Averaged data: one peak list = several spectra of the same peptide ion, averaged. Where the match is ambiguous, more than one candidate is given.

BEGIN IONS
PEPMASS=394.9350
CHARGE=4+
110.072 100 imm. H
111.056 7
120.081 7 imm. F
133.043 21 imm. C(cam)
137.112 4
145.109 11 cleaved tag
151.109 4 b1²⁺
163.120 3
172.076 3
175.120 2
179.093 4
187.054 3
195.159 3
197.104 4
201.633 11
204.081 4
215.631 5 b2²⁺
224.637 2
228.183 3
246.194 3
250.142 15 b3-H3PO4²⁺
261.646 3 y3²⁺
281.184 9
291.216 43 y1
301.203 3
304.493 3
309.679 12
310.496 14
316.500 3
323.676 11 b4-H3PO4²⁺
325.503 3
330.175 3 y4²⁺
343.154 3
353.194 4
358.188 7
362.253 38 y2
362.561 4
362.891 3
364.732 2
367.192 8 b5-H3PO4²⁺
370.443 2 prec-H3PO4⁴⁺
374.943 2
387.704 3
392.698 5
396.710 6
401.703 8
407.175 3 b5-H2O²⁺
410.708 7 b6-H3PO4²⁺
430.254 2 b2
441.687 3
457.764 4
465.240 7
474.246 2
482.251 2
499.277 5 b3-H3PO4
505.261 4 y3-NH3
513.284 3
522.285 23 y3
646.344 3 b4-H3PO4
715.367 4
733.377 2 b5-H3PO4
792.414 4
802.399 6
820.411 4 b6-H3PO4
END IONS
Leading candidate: (itraq4)-RES(ph)FSSHC(cam)AK(itraq4)
Match confidence: secure
Modifications: an iTRAQ 4-plex tag on the N-terminus, phosphorylation on S3, carbamidomethylation on C8 and an iTRAQ 4-plex tag on K10; Molecular formula: C57[13C]6H102N19[15N]2O22PS; Theoretical neutral mass: 1575.7109 Da; Cleavages seen: 6 of 9; Species: Mus musculus; Order not fixed by the main ion series: S3-S6

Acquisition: Sample source (organism): Mus musculus. Dissociation method: HCD.